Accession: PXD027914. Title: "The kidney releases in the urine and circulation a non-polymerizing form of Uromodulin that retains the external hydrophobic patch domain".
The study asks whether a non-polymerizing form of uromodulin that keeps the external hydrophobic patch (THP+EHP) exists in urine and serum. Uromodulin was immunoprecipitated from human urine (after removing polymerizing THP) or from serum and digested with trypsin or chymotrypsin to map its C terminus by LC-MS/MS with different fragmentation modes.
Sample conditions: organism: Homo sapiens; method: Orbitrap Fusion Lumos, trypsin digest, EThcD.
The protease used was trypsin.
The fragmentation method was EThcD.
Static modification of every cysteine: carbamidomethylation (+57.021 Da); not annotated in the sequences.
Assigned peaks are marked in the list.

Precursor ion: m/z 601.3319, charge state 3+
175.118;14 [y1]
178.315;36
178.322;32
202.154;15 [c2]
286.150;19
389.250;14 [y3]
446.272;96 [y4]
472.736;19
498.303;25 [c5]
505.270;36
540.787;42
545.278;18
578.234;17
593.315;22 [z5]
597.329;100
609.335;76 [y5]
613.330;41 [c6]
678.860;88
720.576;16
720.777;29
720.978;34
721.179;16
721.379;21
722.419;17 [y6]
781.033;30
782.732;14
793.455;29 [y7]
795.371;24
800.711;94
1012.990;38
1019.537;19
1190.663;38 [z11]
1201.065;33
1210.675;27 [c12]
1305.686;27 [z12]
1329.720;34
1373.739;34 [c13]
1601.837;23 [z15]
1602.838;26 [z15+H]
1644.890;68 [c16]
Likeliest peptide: LAAPQDNSLVALYGITR, 99%
PTMs: none
Molecular formula: C80H132N22O25
Mass error: +0.3 ppm
Matched intensity: 42%
Bond coverage: 9 of 16
Order not shown by the fragments: L1-A2, A3-Q5, N7-V10, I15-T16